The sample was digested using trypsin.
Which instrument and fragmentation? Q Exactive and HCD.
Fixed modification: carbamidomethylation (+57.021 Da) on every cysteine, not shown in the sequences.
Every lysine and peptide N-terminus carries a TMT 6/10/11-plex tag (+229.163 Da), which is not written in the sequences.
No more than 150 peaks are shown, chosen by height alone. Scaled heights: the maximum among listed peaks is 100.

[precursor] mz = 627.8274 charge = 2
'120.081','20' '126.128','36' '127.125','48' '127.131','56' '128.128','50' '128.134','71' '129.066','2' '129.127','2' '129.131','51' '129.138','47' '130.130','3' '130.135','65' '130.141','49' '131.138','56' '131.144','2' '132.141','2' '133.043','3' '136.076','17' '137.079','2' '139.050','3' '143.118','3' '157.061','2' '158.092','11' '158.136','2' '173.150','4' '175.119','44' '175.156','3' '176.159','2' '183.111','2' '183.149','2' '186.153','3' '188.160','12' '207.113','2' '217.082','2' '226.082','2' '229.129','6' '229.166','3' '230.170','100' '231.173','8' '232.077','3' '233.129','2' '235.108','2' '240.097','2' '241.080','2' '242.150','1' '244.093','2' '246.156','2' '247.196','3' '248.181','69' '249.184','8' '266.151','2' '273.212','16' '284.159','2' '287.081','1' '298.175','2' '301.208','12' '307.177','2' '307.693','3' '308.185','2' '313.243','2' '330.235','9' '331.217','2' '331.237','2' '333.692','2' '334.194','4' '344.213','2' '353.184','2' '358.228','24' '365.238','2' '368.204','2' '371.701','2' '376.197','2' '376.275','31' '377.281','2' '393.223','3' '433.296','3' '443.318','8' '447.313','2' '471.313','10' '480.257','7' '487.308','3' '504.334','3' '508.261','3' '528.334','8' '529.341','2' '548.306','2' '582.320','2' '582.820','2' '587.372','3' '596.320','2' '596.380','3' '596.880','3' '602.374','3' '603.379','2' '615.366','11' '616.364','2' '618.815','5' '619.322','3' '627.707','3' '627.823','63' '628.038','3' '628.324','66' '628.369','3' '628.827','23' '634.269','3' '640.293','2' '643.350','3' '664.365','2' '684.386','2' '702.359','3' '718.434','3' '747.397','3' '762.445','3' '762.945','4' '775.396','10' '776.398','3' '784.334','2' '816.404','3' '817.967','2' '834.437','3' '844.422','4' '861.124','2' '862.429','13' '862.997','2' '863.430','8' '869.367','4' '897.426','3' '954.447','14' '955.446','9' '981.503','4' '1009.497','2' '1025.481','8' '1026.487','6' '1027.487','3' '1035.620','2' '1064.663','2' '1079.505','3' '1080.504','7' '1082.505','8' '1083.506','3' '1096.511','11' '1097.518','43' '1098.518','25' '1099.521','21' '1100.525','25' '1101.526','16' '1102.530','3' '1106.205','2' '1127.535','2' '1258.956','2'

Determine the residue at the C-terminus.
Arginine (R).

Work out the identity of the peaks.
immonium F: 120.081
reporter: 126.128
reporter: 127.125
reporter: 127.131
reporter: 128.128
reporter: 128.134
reporter: 129.127
reporter: 129.131
reporter: 129.138
reporter: 130.130
reporter: 130.135
reporter: 130.141
reporter: 131.138
reporter: 131.144
reporter iso1: 132.141
immonium C(cam): 133.043
y1-NH3: 158.092
y1: 175.119
y2-NH3: 229.129
cleaved tag: 230.170
cleaved tag iso1: 231.173
y2: 246.156
a1: 273.212
b1: 301.208
a2: 330.235
a2 iso1: 331.237
b2: 358.228
y3-NH3: 376.197
y3: 393.223
a3: 443.318
b3: 471.313
y4: 480.257
b4: 528.334
b4 iso1: 529.341
a5: 587.372
b5: 615.366
b5 iso1: 616.364
p²⁺: 627.823
p²⁺ iso1: 628.324
p²⁺ iso2: 628.827
y5: 640.293
a6: 747.397
b6: 775.396
b6 iso1: 776.398
y7: 784.334
a7: 834.437
b7-H2O: 844.422
b7: 862.429
b7 iso1: 863.430
y8: 897.426
y9: 954.447
y9 iso1: 955.446
a8: 981.503
b8: 1009.497

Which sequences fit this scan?
AGLGSCSFAR
Certainty: very high
Competing matches: none

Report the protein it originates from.
Ran-binding protein 10 (RANBP10, Q6VN20), residues 605 to 614.